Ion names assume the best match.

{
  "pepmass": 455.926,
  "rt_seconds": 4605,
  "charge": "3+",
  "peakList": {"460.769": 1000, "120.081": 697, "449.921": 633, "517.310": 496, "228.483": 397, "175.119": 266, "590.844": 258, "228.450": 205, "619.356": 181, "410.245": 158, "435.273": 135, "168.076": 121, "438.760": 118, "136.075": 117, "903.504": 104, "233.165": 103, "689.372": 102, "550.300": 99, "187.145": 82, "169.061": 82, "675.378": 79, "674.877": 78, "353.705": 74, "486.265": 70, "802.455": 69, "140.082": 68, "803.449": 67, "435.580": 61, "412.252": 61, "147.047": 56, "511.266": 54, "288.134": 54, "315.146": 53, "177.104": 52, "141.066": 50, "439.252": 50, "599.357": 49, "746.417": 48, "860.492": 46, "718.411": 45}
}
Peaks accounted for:
mz,ion
120.081,Imm-F
168.076,b2-H2O+
169.061,b2-NH3+
175.119,y1+
315.146,b3-H2O+
353.705,y5++
410.245,y6++
435.273,y3+
449.921,p-H2O+++
460.769,y7++
486.265,int(TLRD)
517.310,y8++
550.300,y4+
590.844,y9++
619.356,y10++
689.372,y5-NH3+
802.455,y6-NH3+
903.504,y7-NH3+
Ranked matches:
- QGFITLRDLFR 0.99
Molecular formula: C63H100N18O16; Calculated mass: 1364.7565 Da; Cleavages seen: 9 of 10; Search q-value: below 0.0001; Protein match: Midasin (MDN1, Q9NU22); Residues the ladder does not order: L9-F10

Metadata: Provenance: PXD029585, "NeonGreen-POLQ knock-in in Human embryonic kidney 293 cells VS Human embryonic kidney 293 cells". Organism: Homo sapiens. Recorded for this sample: strain: HEK-293T; material: nuclear extract; extract: mNeonGreen-Trap immunoprecipitation. Proteolysis: trypsin. The measurements used Orbitrap Exploris 480 as the mass spectrometer and HCD for fragmentation.